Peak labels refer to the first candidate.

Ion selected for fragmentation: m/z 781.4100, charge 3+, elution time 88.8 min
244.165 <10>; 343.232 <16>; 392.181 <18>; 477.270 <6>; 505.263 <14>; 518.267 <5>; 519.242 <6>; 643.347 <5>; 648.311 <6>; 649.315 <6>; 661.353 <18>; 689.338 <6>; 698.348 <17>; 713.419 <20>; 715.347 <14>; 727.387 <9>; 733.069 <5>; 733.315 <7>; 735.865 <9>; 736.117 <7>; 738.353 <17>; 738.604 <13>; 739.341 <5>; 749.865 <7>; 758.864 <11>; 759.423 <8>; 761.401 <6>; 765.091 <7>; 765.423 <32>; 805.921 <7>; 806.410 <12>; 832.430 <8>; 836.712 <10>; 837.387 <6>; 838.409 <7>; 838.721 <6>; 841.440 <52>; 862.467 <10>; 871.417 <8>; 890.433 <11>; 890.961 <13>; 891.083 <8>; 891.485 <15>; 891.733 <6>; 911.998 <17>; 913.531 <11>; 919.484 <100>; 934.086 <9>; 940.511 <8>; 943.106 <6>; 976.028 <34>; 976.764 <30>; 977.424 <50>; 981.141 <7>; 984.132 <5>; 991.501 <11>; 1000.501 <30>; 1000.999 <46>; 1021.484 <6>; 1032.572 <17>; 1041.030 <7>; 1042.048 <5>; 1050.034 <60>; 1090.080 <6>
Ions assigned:
ion	m/z
y(2)	244.165
y(3)	343.232
y(6)	713.419
y(8)	913.531
y(14)(2+)	727.387
y(16)(2+)	841.440
y(18)(2+)	919.484
y(19)(2+)	976.028
y(20)(2+)	1032.572
y(21)(2+)	1090.080
b(3)	392.181
b(4)	505.263
b(6)	661.353
b(14)(2+)	715.347
b(15)(2+)	758.864
b(19)(2+)	1000.501
b(20)(2+)	1050.034
y(16)-H2O(2+)	832.430
b(6)-H2O	643.347
b(15)-H2O(2+)	749.865
b(16)-H2O(2+)	806.410
b(19)-H2O(2+)	991.501
b(20)-H2O(2+)	1041.030
a(4)	477.270
b(19)(2+) isotope	1000.999
Interpretation: YDILGVIDSTHSGASIQEIVPK - confident
Error: -3.6 ppm
Matched intensity: 56%
Backbone bonds with an ion: 11 of 21
Measured neutral mass: 2341.208 Da
Residues the ladder does not order: G5-V6, I7-D8, S9-A14, Q17-I19, P21-K22

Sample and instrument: Enzyme used for proteolysis: trypsin. MS instrument: LTQ Orbitrap Velos | fragmentation: CID.